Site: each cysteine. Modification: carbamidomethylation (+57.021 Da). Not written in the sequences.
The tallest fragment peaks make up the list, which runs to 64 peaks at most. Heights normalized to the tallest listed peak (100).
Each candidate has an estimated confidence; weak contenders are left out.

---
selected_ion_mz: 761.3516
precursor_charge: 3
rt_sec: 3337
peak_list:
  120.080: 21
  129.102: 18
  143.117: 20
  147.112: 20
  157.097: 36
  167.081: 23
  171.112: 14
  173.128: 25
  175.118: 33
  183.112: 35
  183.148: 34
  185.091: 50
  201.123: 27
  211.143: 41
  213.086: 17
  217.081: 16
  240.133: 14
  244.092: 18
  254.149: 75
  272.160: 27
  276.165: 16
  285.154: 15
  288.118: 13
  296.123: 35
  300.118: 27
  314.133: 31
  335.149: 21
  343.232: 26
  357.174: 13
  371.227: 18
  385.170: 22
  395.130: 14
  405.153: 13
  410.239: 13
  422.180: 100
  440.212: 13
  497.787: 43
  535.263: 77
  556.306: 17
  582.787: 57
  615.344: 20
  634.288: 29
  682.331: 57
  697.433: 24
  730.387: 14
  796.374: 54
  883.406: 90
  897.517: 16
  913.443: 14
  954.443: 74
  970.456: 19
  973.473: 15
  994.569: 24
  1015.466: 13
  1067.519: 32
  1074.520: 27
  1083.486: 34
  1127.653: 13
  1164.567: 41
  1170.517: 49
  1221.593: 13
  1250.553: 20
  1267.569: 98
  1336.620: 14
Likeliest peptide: VTAVNAAGN(deam)SEPSEASNFISCR
Certainty: fairly high
Lower-ranked matches: VTAVN(deam)AAGNSEPSEASNFISCR, very low
Too few site-determining ions to place the modification firmly.
Molecular formula: C93H148N28O37S
Error: +2.1 ppm
Share of listed intensity explained: 68%
Taxon: Homo sapiens
Peaks accounted for (best match): 175.118 = y1 +R; 335.149 = y2 +C; 422.180 = y3 +S; 535.263 = y4 +I; 682.331 = y5 +F; 796.374 = y6 +N; 883.406 = y7 +S; 954.443 = y8 +A; 1083.486 = y9 +E; 1170.517 = y10 +S; 1267.569 = y11 +P; 634.288 = y11²⁺; 201.123 = b2 +VT; 272.160 = b3 +A; 371.227 = b4 +V; 556.306 = b6 +NA; 1015.466 = b11; 405.153 = y3-NH3; 1250.553 = y11-NH3; 183.112 = b2-H2O; 254.149 = b3-H2O; 173.128 = a2; 343.232 = a4; 143.117 = internal AV-CO; 157.097 = internal PS-CO; 167.081 = internal PS-H2O; 171.112 = internal AV; 185.091 = internal PS; 217.081 = internal SE; 244.092 = internal AGN(deam); 285.154 = internal AVN; 288.118 = internal SEA; 296.123 = internal SEP-H2O; 314.133 = internal SEP; 385.170 = internal PSEA; 120.080 = F immonium

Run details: The sample was sourced from Homo sapiens. The sample: clinical group: histologically normal; time: adult; material: heart; extract: SDS-PAGE gel protein fractionation; method: gel fractionation, LTQ Orbitrap Elite; fraction: 03. For digestion, trypsin was used. Fragmentation used: HCD.